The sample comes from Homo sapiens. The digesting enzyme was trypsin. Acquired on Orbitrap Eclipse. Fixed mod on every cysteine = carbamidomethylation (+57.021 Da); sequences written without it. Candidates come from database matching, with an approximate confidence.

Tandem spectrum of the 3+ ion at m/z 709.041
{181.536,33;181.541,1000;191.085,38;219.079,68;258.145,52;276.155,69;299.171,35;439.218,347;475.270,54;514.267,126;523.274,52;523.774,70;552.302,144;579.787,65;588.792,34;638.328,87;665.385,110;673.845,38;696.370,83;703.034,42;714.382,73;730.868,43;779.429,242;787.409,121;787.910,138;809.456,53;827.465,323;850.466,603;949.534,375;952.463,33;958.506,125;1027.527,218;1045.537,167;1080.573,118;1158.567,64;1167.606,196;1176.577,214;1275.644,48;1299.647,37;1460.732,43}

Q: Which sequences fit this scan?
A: [Gln->pyro-Glu]-QIKPYTLMSMVANLLYEK
Conf.: 0.99

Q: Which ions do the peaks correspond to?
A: [(276.16, "y2"), (439.22, "y3"), (552.30, "y4"), (665.39, "y5"), (779.43, "y6"), (850.47, "y7"), (949.53, "y8"), (475.27, "y8++"), (1080.57, "y9"), (1167.61, "y10"), (714.38, "b6"), (827.47, "b7"), (958.51, "b8"), (1045.54, "b9"), (523.27, "b9++"), (1176.58, "b10"), (588.79, "b10++"), (1275.64, "b11"), (638.33, "b11++"), (673.85, "b12++"), (1460.73, "b13"), (730.87, "b13++"), (787.41, "b14++"), (258.15, "y2-H2O"), (696.37, "b6-H2O"), (809.46, "b7-H2O"), (1027.53, "b9-H2O"), (514.27, "b9-H2O++"), (1158.57, "b10-H2O"), (579.79, "b10-H2O++"), (703.03, "p-H2O+++"), (191.09, "internal-MS-CO"), (219.08, "internal-MS"), (299.17, "internal-ANL"), (787.91, "b14++ isotope")]

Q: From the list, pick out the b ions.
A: b6, b7, b8, b9, b10, b11, b12, b13 and b14.

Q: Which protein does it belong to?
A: Proteasome subunit beta type-3 (PSMB3, P49720), residues 81 to 98.

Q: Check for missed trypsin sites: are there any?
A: It has none.

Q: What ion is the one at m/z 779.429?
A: The signal at m/z 779.429 corresponds to y6, namely the last 6 residues (NLLYEK), charge 1+.